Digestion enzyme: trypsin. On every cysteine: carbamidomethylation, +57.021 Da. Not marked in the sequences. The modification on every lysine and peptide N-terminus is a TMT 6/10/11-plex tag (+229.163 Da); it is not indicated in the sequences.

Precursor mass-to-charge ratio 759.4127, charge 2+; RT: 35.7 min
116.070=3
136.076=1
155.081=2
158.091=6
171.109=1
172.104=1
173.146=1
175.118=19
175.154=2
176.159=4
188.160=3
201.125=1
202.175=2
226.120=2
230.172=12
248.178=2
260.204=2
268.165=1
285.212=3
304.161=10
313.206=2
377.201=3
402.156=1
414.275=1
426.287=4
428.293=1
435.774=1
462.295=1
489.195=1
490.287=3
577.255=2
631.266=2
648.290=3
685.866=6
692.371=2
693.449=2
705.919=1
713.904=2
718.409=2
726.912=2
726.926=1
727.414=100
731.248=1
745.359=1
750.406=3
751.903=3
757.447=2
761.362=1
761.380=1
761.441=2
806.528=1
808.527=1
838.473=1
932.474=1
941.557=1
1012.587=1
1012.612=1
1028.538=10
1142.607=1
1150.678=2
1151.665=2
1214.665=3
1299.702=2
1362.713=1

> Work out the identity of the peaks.
727.414 precursor-CH4SO++
175.118 y1
230.172 intact tag
1028.538 y10
304.161 y2
158.091 y1-NH3
426.287 b2-CH4SO
377.201 b1
490.287 b2
1214.665 b10
750.406 precursor-H2O++
648.290 y6
577.255 y5
757.447 b5
631.266 y6-NH3
693.449 b5-CH4SO
806.528 b6-CH4SO
462.295 a2
268.165 internal LPG
402.156 y3-NH3
761.380 y7
1012.612 b8
489.195 y4-NH3
941.557 b7

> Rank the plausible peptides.
M[Oxidation]LPGIIAASDER - 0.99

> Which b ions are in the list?
b1, b2, b5, b7, b8 and b10.

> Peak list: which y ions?
y1, y2, y5, y6, y7 and y10.

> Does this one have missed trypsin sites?
None.

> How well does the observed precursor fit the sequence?
That is an error of -0.9 ppm, since the calculated m/z is 759.4134.